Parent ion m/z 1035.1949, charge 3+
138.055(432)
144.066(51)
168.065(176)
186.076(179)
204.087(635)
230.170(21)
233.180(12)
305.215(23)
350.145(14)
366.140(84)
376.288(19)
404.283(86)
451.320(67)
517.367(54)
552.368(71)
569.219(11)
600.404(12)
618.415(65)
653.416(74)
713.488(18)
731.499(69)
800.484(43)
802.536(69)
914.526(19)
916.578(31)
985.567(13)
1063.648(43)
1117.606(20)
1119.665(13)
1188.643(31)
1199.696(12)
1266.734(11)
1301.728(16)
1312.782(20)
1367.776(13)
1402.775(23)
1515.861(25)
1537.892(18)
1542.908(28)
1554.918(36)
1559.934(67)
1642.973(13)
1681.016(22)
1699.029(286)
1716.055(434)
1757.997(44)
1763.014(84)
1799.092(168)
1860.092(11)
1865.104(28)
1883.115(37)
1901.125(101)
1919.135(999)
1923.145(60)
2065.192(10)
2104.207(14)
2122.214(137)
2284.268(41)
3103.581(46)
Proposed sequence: [+304.2071]-VLTLANFTTK[+304.2071] carrying about 1388 Da of N-glycan of unsettled composition (0.90)
Neutral mass: 3102.563 Da
Fragment ions: 138.055 -> oxonium HexNAc fragment | 144.066 -> oxonium HexNAc fragment | 168.065 -> oxonium HexNAc-2H2O | 186.076 -> oxonium HexNAc-H2O | 204.087 -> oxonium HexNAc | 305.215 -> intact tag | 366.140 -> oxonium HexHexNAc | 376.288 -> a1 | 404.283 -> b1 | 451.320 -> y1 | 517.367 -> b2 | 552.368 -> y2 | 600.404 -> b3-H2O | 618.415 -> b3 | 653.416 -> y3 | 713.488 -> b4-H2O | 731.499 -> b4 | 800.484 -> y4 | 802.536 -> b5 | 914.526 -> y5 | 916.578 -> b6 | 985.567 -> y6 | 1063.648 -> b7 | 1199.696 -> y8 | 1312.782 -> y9 | 1716.055 -> Y0 | 1919.135 -> Y1 | 2065.192 -> Y1+Fuc | 2122.214 -> Y2 | 2284.268 -> Y3 | 3103.581 -> precursor

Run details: Derived from Rattus norvegicus. Recorded for this sample: material: hippocampus; time: young adult (8 weeks old at start); tmt mix: ethanol gavage and water gavage rats; fraction: 19. The proteins underwent trypsin digestion. Spectra from Q Exactive HF.